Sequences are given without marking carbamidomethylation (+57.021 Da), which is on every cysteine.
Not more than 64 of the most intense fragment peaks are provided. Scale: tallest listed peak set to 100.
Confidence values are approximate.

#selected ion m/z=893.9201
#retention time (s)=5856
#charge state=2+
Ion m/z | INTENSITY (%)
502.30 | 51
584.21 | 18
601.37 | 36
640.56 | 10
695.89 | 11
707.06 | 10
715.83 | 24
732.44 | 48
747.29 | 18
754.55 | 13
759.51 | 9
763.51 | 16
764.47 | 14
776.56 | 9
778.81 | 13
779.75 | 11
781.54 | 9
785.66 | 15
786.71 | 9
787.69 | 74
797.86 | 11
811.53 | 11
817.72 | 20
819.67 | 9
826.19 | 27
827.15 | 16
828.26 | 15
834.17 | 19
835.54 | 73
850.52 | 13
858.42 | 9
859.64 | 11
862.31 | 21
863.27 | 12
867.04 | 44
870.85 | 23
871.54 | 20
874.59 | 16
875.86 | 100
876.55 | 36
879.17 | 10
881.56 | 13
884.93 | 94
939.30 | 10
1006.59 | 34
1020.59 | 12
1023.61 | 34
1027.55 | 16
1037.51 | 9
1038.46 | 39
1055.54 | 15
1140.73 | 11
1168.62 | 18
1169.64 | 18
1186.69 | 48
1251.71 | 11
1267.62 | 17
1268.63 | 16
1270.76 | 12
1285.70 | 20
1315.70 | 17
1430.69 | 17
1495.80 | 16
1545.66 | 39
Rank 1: QIDDEYQYMVNLQK
ID confidence: 0.99
Chemical formula: C78H119N19O27S | Explained intensity: 38% | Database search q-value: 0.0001 | From protein: S1 RNA binding domain protein (NWMN_1969, A0A0H3KHW5) | Taxon: Staphylococcus aureus | Neutral mass: 1785.826 Da | Order not shown by the fragments: Q1-I2, Q7-Y8, M9-V10, N11-K14
Marked peaks: y(4) 502.30, y(6) 732.44, y(8) 1023.61, y(9) 1186.69, y(10) 1315.70, y(11) 1430.69, y(12) 1545.66, b(8) 1055.54, b(10) 1285.70, b(5)-NH3 584.21, b(6)-NH3 747.29, b(8)-H2O 1037.51, b(8)-NH3 1038.46, b(10)-H2O 1267.62, b(12)-NH3 1495.80, b(5) or y(5) 601.37, b(9)-H2O or y(9)-H2O 1168.62, precursor-H2O^2 884.93

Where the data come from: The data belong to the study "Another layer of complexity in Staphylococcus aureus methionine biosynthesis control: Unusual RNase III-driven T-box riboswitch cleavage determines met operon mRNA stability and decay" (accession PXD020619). Species of origin: Staphylococcus aureus subsp. aureus str. Newman. The protease used was trypsin. Fragmentation = CID. Fragment m/z values are accurate only to about 0.5.